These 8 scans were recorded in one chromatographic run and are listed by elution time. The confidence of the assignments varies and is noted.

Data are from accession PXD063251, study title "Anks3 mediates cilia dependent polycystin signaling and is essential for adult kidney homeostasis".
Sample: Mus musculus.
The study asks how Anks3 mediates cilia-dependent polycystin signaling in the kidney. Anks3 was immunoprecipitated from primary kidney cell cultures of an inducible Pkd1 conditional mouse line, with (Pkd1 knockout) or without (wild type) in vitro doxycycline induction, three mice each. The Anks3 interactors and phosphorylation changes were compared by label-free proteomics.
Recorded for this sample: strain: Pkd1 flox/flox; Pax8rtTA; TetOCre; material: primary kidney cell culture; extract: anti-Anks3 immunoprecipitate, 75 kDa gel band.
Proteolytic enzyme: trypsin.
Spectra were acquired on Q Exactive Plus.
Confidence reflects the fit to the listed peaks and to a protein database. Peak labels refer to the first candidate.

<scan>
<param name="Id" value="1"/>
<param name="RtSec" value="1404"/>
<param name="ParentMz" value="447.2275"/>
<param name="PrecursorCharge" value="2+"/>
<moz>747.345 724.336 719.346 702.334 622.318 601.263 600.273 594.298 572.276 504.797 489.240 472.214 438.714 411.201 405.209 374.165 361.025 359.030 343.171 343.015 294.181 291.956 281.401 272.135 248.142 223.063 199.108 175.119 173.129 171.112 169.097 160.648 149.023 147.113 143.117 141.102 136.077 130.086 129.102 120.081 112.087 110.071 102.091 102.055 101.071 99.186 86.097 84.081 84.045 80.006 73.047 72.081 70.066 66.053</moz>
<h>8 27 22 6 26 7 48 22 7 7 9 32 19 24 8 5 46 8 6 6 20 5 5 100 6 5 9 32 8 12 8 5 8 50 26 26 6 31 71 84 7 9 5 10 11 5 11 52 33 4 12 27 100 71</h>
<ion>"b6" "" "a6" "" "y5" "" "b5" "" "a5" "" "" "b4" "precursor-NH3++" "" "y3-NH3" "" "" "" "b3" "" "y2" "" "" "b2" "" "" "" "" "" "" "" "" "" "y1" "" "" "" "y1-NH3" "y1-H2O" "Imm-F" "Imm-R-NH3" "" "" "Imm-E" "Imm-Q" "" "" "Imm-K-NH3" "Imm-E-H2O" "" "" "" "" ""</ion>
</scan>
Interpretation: RN[Deamidated]AEQFK (98%)
Modifications: deamidation on N2
Elemental formula: C38H60N12O13
Calculated monoisotopic mass: 892.4403 Da
Taxon: Mus musculus

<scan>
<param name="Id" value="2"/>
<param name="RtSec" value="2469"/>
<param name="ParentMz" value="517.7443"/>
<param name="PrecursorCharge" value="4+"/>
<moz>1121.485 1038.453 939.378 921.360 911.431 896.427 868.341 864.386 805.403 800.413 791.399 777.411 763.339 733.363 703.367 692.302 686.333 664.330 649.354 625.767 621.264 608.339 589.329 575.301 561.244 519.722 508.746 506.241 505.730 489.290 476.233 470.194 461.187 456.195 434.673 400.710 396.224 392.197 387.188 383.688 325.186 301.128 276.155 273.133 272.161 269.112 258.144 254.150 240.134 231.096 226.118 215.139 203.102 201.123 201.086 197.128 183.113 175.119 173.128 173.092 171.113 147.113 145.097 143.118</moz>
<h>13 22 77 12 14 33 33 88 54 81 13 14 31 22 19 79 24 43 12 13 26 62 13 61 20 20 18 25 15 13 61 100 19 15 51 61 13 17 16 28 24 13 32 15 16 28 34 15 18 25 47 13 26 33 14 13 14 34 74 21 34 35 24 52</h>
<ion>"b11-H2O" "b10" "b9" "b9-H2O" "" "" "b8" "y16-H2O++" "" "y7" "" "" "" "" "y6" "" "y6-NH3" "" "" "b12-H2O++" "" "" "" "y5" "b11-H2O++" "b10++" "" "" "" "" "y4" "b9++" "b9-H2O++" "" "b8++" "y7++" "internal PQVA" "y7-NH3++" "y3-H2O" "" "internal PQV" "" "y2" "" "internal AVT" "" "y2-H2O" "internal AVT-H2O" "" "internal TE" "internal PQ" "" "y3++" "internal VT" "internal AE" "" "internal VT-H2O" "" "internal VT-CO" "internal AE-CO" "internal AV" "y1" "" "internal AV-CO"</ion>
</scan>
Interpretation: KGHEEN[Deamidated]GDAVTEPQVAEEK (90%)
Modifications: deamidation on N6
Elemental formula: C85H134N24O36
Calculated monoisotopic mass: 2066.9393 Da
Taxon: Mus musculus

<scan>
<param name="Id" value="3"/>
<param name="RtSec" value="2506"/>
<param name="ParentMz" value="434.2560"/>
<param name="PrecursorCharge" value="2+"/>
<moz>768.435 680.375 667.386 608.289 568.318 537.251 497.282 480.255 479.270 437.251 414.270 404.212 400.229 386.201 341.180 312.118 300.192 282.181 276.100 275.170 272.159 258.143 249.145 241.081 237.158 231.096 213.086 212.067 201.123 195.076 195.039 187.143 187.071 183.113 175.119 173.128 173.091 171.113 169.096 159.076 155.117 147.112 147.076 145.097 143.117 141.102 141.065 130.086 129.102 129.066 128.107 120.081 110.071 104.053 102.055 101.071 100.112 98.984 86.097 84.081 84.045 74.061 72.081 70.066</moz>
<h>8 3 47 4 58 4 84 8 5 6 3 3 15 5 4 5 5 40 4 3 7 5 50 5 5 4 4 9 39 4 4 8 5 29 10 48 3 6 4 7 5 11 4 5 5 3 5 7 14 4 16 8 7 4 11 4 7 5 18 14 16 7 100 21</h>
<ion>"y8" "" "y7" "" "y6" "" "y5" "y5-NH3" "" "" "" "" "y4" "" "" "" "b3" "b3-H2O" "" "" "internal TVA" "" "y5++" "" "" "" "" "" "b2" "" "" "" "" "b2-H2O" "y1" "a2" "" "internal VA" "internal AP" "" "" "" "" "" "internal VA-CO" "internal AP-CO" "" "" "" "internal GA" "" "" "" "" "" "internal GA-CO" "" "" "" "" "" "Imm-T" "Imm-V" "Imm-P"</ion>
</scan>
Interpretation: VTVAPPGAR (99%)
Modifications: none
Elemental formula: C38H66N12O11
Calculated monoisotopic mass: 866.4974 Da
Taxon: Mus musculus

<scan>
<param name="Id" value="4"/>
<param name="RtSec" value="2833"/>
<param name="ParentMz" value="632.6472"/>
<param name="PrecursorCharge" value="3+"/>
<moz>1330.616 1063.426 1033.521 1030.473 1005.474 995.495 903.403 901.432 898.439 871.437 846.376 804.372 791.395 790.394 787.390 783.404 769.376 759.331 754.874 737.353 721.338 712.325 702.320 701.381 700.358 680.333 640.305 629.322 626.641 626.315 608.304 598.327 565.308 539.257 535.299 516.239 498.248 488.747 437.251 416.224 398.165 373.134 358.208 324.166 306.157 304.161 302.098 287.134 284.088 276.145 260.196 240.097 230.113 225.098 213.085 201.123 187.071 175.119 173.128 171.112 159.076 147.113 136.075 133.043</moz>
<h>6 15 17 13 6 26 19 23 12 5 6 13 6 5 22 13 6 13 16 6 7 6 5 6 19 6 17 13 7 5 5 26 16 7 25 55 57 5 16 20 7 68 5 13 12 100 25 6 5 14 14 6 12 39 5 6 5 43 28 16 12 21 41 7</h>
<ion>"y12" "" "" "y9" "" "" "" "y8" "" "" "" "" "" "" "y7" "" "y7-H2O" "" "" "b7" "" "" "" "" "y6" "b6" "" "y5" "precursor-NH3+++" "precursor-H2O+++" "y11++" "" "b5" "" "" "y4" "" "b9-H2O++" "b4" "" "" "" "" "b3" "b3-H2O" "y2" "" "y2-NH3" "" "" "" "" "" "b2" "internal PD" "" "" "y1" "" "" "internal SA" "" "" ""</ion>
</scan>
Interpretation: HSVIQN[Deamidated]GKENSAIPDER selected as M+1 (90%)
Modifications: deamidation on N6
Elemental formula: C78H127N25O30
Calculated monoisotopic mass: 1893.9181 Da
Taxon: Mus musculus

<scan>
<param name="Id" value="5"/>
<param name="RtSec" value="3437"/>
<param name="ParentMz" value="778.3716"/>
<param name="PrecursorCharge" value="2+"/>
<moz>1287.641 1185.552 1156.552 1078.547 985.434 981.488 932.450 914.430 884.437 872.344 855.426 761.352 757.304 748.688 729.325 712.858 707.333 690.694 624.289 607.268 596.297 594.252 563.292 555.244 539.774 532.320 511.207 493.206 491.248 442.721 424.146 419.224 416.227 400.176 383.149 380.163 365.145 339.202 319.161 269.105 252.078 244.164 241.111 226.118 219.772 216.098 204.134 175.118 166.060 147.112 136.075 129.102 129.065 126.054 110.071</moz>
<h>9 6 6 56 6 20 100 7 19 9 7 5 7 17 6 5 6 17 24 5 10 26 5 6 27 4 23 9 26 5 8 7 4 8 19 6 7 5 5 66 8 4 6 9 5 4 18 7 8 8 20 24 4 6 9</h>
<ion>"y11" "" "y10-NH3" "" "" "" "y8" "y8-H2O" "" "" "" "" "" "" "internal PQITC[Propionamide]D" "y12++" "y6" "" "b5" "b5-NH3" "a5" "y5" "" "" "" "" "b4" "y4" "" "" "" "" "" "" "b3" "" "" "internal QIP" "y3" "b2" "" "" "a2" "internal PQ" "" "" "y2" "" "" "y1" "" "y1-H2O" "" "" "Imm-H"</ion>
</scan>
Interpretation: MHNQIPQITC[Propionamide]DGK (75%)

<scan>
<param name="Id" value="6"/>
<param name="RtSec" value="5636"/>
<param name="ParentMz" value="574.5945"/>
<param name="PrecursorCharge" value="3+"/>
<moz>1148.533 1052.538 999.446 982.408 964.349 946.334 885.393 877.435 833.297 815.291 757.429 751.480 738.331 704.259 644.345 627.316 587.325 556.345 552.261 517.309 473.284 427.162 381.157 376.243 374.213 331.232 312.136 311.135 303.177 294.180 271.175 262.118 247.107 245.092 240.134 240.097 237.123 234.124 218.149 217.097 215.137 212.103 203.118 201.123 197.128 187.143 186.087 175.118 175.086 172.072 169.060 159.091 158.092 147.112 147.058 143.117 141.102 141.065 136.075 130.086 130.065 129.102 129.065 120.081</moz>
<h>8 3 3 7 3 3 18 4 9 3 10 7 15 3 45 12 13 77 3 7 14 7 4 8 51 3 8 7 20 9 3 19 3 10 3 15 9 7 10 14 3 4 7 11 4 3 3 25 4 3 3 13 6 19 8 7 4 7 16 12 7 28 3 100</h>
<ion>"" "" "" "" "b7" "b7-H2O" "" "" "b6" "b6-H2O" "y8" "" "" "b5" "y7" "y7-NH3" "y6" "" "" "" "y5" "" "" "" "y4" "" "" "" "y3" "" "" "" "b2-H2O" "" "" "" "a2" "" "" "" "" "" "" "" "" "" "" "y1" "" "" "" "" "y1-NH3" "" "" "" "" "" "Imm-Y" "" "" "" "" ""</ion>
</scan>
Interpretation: YTYM[Oxidation]EEMLGNVAGAR selected as M+1 (99%)
Modifications: oxidation on M4
Elemental formula: C73H113N19O25S2
Calculated monoisotopic mass: 1719.7596 Da
Taxon: Mus musculus

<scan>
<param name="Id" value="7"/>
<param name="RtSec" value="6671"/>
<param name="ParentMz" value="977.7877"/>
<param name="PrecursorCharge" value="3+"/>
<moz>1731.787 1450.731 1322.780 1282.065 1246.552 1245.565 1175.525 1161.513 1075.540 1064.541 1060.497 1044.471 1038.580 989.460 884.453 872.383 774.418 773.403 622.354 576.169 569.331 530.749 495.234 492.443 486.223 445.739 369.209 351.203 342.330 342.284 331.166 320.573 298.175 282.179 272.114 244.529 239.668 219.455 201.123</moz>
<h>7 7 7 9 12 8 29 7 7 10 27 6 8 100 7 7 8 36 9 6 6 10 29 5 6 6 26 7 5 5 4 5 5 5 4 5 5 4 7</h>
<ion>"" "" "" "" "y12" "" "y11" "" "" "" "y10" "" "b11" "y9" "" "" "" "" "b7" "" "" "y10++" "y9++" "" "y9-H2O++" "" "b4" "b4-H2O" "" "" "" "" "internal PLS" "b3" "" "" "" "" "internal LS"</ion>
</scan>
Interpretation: APLSPGVTTTLTDDEDAADAPGTFSMGHR selected as M+1 (90%)
Modifications: none
Elemental formula: C123H192N34O47S
Calculated monoisotopic mass: 2929.3400 Da
Taxon: Mus musculus

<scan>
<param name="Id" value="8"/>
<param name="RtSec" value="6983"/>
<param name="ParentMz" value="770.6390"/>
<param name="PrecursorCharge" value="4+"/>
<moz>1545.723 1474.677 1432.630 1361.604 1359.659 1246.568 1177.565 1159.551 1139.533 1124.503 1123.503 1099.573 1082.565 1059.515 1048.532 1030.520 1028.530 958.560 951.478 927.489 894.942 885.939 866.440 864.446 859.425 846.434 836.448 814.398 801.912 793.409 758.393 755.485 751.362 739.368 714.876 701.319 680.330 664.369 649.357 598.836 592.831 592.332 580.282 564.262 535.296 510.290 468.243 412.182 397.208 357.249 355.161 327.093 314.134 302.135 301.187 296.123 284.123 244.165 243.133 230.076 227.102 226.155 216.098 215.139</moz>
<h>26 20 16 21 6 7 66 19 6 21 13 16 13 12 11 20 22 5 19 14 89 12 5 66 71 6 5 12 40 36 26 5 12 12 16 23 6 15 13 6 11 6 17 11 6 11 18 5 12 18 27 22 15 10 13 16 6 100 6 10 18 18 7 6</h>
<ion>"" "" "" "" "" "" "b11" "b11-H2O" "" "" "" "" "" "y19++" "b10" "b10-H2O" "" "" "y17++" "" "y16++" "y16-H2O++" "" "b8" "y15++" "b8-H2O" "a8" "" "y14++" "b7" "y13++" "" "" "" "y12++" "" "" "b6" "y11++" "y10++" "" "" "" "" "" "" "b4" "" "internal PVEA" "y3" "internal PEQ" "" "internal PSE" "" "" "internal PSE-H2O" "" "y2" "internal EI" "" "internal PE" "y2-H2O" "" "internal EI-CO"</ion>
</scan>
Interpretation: LPEQPVEAPSEIADSSMTRPQESLELPK selected as M+1 (95%)
Modifications: none
Elemental formula: C132H216N34O48S
Calculated monoisotopic mass: 3077.5227 Da
Taxon: Mus musculus